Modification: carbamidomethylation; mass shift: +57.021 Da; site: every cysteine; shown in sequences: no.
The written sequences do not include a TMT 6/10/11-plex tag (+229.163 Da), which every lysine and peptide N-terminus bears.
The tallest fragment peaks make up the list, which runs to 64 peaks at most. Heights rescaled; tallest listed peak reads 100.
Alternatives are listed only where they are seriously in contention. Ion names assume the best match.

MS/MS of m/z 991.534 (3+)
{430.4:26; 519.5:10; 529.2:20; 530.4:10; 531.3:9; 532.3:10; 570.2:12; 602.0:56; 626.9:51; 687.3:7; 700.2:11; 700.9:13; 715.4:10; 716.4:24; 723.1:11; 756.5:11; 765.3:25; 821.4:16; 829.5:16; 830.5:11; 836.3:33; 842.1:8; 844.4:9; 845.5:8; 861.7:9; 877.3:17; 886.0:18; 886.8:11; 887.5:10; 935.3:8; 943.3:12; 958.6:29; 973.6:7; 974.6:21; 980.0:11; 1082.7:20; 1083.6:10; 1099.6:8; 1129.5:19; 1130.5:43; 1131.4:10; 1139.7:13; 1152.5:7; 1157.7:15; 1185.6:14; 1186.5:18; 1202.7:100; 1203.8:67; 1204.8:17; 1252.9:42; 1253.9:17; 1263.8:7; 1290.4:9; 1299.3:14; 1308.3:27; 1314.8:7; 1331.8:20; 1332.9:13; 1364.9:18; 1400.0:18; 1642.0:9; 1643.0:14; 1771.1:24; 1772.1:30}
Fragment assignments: y4 or b2 = 430.4 | y11(2+) = 602.0 | b10(2+) = 626.9 | b4 = 715.4 | y7 = 716.4 | y13(2+) = 723.1 | b12(2+) = 765.3 | b5 = 829.5 | b14(2+) = 886.0 | y9 = 958.6 | b8 = 1082.7 | b8 M+1 = 1083.6 | b18(2+) or y21(2+) = 1129.5 | b9 = 1139.7 | b19(2+) = 1157.7 | y11 = 1202.7 | y11 M+1 = 1203.8 | b10 = 1252.9 | b10 M+1 = 1253.9 | y12-NH3 = 1314.8 | y12 = 1331.8 | y12 M+1 = 1332.9 | b24(2+) = 1400.0 | b13 = 1642.0 | b14 = 1771.1 | b14 M+1 = 1772.1
Top candidate: TVVWNGPVGIFEIEPFNQGTQAIAR [very high, 99%]
Modifications: only the fixed ones
Explained intensity: 58%
Backbone bonds with an ion: 12 of 24
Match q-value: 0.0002
From protein: Phosphoglycerate kinase (PGK, A0SNX2)
Protein's organism: Paratrimastix pyriformis
Precursor neutral mass: 2971.580 Da
Stretches of unproven order: T1-W4, G6-V8, F11-E12, P15-F16, N17-Q18, T20-A24

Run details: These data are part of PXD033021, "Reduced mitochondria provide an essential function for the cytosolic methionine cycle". Sampled organism(s): Paratrimastix pyriformis. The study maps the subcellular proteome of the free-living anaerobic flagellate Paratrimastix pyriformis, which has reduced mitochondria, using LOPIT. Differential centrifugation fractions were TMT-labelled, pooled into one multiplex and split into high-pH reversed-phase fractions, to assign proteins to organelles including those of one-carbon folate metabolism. Sample details: material: cells; tmt channels: differential centrifugation subcellular fractions (LOPIT). The proteins were cleaved with trypsin. Spectra from Orbitrap Fusion, fragmentation method CID. MS2 resolution: low (0.5 m/z tolerance).